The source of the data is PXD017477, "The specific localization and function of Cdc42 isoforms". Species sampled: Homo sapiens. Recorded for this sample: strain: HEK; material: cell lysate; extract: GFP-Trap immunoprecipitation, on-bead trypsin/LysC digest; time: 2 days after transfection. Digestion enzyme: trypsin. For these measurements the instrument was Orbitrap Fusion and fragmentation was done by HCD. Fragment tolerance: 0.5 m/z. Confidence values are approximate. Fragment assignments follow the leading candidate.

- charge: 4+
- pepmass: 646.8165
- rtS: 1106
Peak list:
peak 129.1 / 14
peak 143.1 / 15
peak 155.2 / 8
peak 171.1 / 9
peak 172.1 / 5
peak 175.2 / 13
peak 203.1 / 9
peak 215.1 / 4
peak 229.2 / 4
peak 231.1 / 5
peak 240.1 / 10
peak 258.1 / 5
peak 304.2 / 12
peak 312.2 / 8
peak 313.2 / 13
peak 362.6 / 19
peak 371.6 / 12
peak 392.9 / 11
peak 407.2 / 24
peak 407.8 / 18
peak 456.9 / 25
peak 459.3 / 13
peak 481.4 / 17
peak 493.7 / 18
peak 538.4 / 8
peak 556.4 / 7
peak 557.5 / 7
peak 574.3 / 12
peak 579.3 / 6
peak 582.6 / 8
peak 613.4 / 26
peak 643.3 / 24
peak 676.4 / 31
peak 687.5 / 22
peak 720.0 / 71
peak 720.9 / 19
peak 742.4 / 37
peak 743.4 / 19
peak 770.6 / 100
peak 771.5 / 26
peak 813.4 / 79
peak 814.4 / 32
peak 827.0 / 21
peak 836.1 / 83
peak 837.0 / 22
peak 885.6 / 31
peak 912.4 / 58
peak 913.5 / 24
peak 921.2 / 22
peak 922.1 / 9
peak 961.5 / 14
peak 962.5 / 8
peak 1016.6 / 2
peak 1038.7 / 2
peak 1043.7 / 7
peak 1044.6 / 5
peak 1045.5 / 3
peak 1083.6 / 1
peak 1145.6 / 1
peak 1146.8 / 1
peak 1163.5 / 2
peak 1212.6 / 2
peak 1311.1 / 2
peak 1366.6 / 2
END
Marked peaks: y(15)²⁺ = 836.1, b(2) = 143.1, b(6) = 643.3, b(7) = 742.4, b(7)²⁺ = 371.6, b(15)²⁺ = 770.6, y(1)-H2O = 129.1, y(15)-H2O²⁺ = 827.0, b(7) M+1 = 743.4
Potential peptides:
1) AAEQGWVDGQLQLGSMYYNGIGVK (prob. 90%)
Mods: none
Elemental formula: C115H174N30O36S
Precursor mass error: -2.3 ppm
Organism: Homo sapiens
Stretches of unproven order: E3-W6, D8-G9, Q10-S15, M16-K24